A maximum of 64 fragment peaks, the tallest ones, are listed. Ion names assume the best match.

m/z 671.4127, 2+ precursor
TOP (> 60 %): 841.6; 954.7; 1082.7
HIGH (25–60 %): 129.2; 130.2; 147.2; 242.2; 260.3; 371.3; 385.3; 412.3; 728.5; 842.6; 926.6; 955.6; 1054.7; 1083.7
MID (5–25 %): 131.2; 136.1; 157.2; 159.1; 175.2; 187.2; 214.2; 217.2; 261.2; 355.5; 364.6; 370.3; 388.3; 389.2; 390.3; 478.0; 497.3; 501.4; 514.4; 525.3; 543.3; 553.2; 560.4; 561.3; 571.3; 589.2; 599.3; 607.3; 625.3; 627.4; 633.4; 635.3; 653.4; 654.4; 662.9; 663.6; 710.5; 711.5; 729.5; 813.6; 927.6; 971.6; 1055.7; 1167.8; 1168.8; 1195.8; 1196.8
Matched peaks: 147.2 y1 +K, 260.3 y2 +L, 388.3 y3 +Q, 501.4 y4 +L, 385.3 b3 +RID, 514.4 b4 +E, 627.4 b5 +L, 728.5 b6 +T, 841.6 b7 +L, 954.7 b8 +L, 478.0 b8++, 1082.7 b9 +Q, 1195.8 b10 +L, 370.3 y3-H2O, 371.3 y3-NH3, 497.3 b4-NH3, 710.5 b6-H2O, 129.2 a1, 813.6 a7, 926.6 a8, 242.2 a2 or y2-H2O, 1054.7 y9-H2O or a9, 1167.8 y10-H2O or a10, 729.5 b6 13C, 842.6 b7 13C, 955.6 b8 13C, 1083.7 b9 13C, 1196.8 b10 13C
Best hit: RIDELTLLQLK
Match probability: 99%
Mods: none; Formula: C60H108N16O18; Theoretical neutral mass: 1340.8028 Da; Bond coverage: 8 of 10; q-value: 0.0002; Protein: GP-PDE domain-containing protein (Tb08.11J15.720, Q57YK9); Observed mass: 1340.811 Da; Order taken from the database: R1-D3

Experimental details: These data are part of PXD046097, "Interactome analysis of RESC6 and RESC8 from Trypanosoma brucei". The analysed material came from Trypanosoma brucei. Digestion protease: trypsin. Fragmentation by HCD; spectra measured on Orbitrap Fusion Lumos. Fragment masses are of low resolution, good to about 0.5 m/z.